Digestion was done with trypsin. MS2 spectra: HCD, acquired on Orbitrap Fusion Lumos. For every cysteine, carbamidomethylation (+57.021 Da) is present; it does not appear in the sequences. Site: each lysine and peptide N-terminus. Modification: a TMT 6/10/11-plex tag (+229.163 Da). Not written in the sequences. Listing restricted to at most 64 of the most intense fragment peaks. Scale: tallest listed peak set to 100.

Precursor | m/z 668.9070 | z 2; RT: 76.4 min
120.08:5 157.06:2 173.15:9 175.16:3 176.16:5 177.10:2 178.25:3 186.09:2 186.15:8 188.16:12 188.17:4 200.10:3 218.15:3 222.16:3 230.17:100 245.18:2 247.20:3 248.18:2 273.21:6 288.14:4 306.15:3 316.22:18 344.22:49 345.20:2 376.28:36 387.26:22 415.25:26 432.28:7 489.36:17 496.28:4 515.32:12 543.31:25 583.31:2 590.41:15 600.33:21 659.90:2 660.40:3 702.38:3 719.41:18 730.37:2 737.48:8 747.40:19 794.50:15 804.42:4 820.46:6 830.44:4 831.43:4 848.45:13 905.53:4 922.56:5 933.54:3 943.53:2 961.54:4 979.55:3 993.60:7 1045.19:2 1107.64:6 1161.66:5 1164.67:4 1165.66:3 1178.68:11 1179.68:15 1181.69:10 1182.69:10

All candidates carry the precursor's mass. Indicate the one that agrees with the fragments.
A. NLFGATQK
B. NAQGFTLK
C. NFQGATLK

B, namely NAQGFTLK. Ion matches (b and y): 4 for A, 14 for B and 8 for C.

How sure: 99%
Assignments: Imm-F at 120.08, QG internal at 186.09, AQ internal at 200.10, intact tag at 230.17, GFT-H2O internal at 288.14, GFT internal at 306.15, a(1) at 316.22, b(1) at 344.22, y(1) at 376.28, a(2) at 387.26, b(2) at 415.25, y(2) at 489.36, a(3) at 515.32, b(3) at 543.31, b(4)-NH3 at 583.31, y(3) at 590.41, b(4) at 600.33, precursor-H2O^2 at 659.90, precursor-NH3^2 at 660.40, a(5) at 719.41, b(5)-NH3 at 730.37, y(4) at 737.48, b(5) at 747.40, y(5) at 794.50, a(6) at 820.46, b(6)-H2O at 830.44, b(6)-NH3 at 831.43, b(6) at 848.45, y(6)-NH3 at 905.53, y(6) at 922.56, a(7) at 933.54, b(7)-H2O at 943.53, b(7) at 961.54, y(7) at 993.60